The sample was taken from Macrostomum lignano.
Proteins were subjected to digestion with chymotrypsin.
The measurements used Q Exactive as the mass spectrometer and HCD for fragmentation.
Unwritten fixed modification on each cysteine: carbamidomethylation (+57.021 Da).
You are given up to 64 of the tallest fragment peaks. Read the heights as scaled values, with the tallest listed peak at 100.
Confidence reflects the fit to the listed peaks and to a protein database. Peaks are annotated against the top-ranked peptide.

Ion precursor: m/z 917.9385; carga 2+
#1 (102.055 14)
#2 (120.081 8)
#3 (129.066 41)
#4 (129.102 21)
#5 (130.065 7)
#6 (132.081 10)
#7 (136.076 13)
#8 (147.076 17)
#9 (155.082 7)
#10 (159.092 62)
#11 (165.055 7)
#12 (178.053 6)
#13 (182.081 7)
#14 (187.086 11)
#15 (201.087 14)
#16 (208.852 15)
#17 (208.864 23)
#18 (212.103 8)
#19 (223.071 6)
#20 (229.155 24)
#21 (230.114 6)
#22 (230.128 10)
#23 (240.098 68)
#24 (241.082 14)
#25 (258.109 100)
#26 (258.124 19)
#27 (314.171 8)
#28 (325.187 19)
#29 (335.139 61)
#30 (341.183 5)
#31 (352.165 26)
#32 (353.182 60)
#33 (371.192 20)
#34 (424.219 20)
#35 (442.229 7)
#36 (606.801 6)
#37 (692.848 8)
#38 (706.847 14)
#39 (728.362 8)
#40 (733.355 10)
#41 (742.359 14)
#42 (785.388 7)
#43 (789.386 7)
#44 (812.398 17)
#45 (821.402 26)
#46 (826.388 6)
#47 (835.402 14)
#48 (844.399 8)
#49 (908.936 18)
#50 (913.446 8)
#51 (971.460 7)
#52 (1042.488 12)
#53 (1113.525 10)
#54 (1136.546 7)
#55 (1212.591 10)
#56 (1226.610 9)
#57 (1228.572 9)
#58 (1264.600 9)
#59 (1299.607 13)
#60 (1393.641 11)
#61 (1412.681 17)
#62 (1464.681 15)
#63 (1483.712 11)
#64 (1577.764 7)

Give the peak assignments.
102.055 a1, 120.081 imm(F), 159.092 imm(W), 201.087 int. AE, 230.114 a2, 230.128 int. AW-CO, 240.098 b2-H2O, 241.082 b2-NH3, 258.109 b2, 258.124 int. AW, 314.171 int. LAE, 352.165 y2, 353.182 b3-H2O, 371.192 b3, 424.219 b4-H2O, 442.229 b4, 606.801 b10^2, 706.847 b12^2, 733.355 b13-H2O^2, 742.359 b13^2, 789.386 y13^2, 826.388 b14-H2O^2, 835.402 b14^2, 908.936 parent-H2O^2, 1136.546 y9, 1212.591 b10, 1264.600 y10, 1393.641 y11, 1412.681 b12, 1464.681 y12, 1483.712 b13, 1577.764 y13

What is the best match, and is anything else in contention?
EQLAEQNRKDAEAWF, secure

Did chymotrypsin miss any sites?
Missed cleavages: 2; C-terminal to L3 and W14.

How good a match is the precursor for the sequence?
A theoretical m/z of 917.9396 puts the error at -1.2 ppm.